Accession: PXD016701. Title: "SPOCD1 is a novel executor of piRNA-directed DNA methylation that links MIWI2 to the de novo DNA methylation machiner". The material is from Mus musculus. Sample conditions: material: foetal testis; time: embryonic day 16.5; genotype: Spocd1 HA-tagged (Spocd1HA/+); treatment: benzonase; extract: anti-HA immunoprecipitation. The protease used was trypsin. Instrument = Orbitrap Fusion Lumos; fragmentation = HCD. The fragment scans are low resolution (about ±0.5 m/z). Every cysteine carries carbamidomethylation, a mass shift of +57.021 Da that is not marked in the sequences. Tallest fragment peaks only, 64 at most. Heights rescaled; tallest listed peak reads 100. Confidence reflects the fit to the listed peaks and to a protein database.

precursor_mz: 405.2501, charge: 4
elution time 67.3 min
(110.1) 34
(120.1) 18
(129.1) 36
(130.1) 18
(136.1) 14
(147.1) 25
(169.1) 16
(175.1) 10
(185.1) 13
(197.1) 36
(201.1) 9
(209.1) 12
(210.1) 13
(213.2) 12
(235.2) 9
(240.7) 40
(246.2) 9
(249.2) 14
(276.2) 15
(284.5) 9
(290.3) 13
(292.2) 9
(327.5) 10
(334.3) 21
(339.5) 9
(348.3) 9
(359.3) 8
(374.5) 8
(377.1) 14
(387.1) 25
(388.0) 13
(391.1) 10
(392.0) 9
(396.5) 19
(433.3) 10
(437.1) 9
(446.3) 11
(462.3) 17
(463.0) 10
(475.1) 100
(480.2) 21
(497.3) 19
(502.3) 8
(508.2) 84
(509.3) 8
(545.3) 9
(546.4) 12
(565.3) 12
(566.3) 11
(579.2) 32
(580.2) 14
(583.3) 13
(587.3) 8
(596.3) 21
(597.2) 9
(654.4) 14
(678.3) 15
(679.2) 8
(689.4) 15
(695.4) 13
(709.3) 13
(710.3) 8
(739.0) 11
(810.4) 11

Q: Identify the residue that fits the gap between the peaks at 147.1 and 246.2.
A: Measured gap 99.1 versus residue mass 99.1: a match to valine (V).

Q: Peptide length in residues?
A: A total of 15 residues.

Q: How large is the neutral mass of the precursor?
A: 1616.971 Da, i.e. (m/z − 1.00728) × 4.

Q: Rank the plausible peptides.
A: KRPDVVLGVAHTVVK
Posterior probability: 99%

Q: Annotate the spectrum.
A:
* 147.1 = y1
* 246.2 = y2
* 446.3 = y4
* 583.3 = y5
* 654.4 = y6
* 810.4 = y8
* 462.3 = y9(2+)
* 374.5 = y11(3+)
* 497.3 = b4
* 249.2 = b4(2+)
* 596.3 = b5
* 695.4 = b6
* 348.3 = b6(2+)
* 433.3 = b8(2+)
* 129.1 = y1-18
* 480.2 = b4-17
* 579.2 = b5-17
* 110.1 = imm(H)
* 580.2 = b5-17+i
* 597.2 = b5+i

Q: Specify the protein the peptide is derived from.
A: Patatin-like phospholipase domain-containing protein 7 (Pnpla7, A2AJ88), residues 587 to 601.

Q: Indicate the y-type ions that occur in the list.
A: y1, y2, y4, y5, y6, y8, y9 and y11.

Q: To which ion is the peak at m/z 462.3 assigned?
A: m/z 462.3 is labelled y9(2+), which refers to the last 9 residues (LGVAHTVVK), charge 2+.